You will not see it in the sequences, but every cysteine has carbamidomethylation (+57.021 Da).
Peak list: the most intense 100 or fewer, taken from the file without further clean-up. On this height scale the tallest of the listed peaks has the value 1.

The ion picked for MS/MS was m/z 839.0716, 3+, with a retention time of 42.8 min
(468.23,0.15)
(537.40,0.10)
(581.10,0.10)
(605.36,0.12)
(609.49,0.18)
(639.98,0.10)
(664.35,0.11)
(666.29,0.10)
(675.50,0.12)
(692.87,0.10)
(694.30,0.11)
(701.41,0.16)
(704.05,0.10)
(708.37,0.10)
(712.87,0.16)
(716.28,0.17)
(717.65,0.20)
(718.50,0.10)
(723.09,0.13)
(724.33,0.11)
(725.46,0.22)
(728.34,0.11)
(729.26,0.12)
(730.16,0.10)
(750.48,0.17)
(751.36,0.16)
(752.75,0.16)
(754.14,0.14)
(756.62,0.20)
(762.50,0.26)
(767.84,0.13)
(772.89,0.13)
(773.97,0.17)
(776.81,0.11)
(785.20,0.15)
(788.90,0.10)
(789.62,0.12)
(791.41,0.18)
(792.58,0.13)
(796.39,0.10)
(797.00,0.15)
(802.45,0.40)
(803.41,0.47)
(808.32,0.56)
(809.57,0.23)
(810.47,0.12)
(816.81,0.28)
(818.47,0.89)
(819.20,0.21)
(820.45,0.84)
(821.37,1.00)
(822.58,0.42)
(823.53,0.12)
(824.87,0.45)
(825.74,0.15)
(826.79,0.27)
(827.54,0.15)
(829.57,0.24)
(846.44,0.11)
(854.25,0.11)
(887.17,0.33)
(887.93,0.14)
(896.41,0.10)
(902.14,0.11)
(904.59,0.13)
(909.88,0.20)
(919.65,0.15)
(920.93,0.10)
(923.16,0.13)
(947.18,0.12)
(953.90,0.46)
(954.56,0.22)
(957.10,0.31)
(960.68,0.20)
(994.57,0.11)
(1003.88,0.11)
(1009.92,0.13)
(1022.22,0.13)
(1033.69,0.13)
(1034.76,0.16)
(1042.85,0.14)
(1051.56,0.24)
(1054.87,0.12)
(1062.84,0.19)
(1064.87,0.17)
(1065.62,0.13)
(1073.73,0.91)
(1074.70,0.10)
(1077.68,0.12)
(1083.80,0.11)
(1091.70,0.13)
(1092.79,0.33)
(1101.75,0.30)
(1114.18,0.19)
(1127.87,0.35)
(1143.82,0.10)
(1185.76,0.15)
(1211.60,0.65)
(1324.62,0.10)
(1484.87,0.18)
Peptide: LVTPVVDPNGVGGTGSGSLGDENMDK
Conf.: probable, 90%
Modified residues: none; Formula: C104H171N29O41S; Calculated mass: 2514.1908 Da; Mass error: +0.9 ppm; Matched intensity: 20%; Backbone bonds with an ion: 9 of 25; Observed mass: 2514.193 Da
Identified fragments: 609.49 b6 | 712.87 y15²⁺ | 762.50 y16²⁺ | 803.41 b8-H2O | 808.32 y7 | 821.37 b8 | 896.41 y19²⁺ | 953.90 y20²⁺ | 1065.62 y10 | 1091.70 b11 | 1101.75 y23²⁺ | 1127.87 b24²⁺

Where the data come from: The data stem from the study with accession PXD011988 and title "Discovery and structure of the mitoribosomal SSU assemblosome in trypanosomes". This one is from Trypanosoma brucei brucei TREU927. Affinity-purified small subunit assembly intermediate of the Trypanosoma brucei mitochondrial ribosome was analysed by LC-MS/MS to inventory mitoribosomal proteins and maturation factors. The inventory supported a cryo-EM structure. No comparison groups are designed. Experimental condition: strain: TREU927; material: affinity-purified mitoribosomal small subunit assembly intermediate. The protein sample was treated with trypsin for digestion. Measurements were performed with LTQ Orbitrap Elite as the instrument. Expect fragment mass errors of up to 0.5 m/z.